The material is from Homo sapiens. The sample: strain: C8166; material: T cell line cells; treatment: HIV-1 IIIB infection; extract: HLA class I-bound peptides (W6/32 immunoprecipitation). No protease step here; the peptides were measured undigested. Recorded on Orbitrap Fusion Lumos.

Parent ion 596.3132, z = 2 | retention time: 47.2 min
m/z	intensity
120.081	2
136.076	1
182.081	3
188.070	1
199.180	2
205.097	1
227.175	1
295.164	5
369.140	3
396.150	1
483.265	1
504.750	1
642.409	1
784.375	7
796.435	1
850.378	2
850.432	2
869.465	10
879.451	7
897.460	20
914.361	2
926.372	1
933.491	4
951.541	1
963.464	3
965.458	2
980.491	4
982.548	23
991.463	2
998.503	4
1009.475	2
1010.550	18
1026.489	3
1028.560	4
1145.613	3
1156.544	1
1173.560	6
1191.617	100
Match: [-17.0265]-QEQMRKILY
How sure: near certain, 99%
Mods: cyclisation to pyroglutamate on the N-terminus | Bond coverage: 5 of 8 | Source protein: Serine/threonine-protein kinase LATS2 (LATS2, Q9NRM7) | Location: 641-649 | Organism: Homo sapiens | Residues the ladder does not order: Q1-E2, M4-K6
Identified fragments:
y1	182.081
y2	295.164
y7	951.541
b3	369.140
b6	784.375
b7	897.460
b8	1010.550
b7-H2O	879.451
a7	869.465
a8	982.548
prec	1191.617
imm. Y	136.076